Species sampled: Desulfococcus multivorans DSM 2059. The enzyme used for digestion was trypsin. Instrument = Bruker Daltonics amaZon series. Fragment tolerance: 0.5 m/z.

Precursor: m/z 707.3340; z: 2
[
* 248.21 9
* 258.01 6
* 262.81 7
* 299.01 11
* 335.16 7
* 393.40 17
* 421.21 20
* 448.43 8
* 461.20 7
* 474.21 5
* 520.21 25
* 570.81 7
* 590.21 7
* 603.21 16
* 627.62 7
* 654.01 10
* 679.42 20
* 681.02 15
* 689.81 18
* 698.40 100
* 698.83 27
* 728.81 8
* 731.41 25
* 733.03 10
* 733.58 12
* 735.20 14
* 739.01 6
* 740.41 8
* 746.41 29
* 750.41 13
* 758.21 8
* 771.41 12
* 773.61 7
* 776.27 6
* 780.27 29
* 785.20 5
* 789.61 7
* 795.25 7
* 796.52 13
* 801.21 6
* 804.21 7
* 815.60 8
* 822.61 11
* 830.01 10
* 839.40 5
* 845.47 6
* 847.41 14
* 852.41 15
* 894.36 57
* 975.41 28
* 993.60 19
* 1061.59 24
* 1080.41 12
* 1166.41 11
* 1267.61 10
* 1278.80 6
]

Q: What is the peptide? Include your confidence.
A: AADYVNTGTWSTK
Conf.: high, 99%

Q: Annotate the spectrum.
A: y2 248.21 | b3 258.01 | y3 335.16 | b4 421.21 | b5 520.21 | y6 679.42 | parent-H2O^2 698.40 | b7 735.20 | y7 780.27 | y8 894.36 | y9-H2O 975.41 | y9 993.60 | b10-H2O 1061.59 | b11 1166.41 | b12 1267.61

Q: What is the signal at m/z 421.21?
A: The peak at m/z 421.21 is assigned to b4, which represents the first 4 residues (AADY), charge 1+.

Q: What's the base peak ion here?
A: The signal at m/z 698.40 is annotated parent-H2O^2: the whole peptide after loss of water.

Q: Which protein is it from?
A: Phosphoserine aminotransferase (serC, S7U1G3), residues 95 to 107.

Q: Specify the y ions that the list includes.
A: y2, y3, y6, y7, y8 and y9.